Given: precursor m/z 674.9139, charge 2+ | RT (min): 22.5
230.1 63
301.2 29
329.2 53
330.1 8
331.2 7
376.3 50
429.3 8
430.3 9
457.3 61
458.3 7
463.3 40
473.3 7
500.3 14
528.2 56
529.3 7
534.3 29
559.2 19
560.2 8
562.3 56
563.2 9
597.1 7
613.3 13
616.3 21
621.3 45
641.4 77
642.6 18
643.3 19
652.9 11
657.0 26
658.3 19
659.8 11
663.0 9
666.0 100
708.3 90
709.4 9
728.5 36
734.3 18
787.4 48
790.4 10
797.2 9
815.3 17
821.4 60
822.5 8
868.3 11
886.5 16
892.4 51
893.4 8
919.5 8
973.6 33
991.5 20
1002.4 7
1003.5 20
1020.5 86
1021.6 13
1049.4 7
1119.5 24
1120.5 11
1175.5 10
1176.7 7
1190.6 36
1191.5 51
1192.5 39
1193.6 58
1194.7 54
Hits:
1. [TMT6plex]-VQALSSASK[TMT6plex] | secure, 99%
Chemical formula: C53[13C]8H107N13[15N]2O18
Calculated mass: 1347.8128 Da
Mass error: +0.4 ppm
Share of listed intensity explained: 59%
Bonds covered: 8 of 8
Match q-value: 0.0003
Taxon: Homo sapiens
Neutral mass: 1347.813 Da
Residues the ladder does not order: none
Fragment assignments: 301.2 a1; 329.2 b1; 376.3 y1; 429.3 a2; 457.3 b2; 458.3 b2 13C; 463.3 y2; 500.3 a3; 528.2 b3; 529.3 b3 13C; 534.3 y3; 613.3 a4; 621.3 y4; 641.4 b4; 666.0 parent-H2O++; 708.3 y5; 709.4 y5 13C; 728.5 b5; 815.3 b6; 821.4 y6; 822.5 y6 13C; 868.3 b7-H2O; 886.5 b7; 892.4 y7; 893.4 y7 13C; 973.6 b8; 1002.4 y8-H2O; 1003.5 y8-NH3; 1020.5 y8; 1021.6 y8 13C

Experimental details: Organism of origin: Homo sapiens. The study maps proteins near the angiotensin II type 1 receptor (AT1R) after stimulation with six ligands of different bias (full agonist, partial agonist, G protein-biased and beta-arrestin-biased agonists) at 90 s, 10 min and 60 min, using APEX peroxidase proximity labeling in receptor-overexpressing cells. Biotinylated proteins were enriched and quantified by multiplexed TMT proteomics, with four independent experiments per time point. Recorded for this sample: material: cells (streptavidin-enriched proximity-labeled proteins); genotype: doxycycline-inducible AT1R-APEX overexpression; extract: biotin-streptavidin enrichment; method: TMT multiplexed labeling, Orbitrap. The peptides result from digestion with trypsin. Fragmentation method: CID. Fragments were measured at unit resolution, so match them within 0.5 m/z.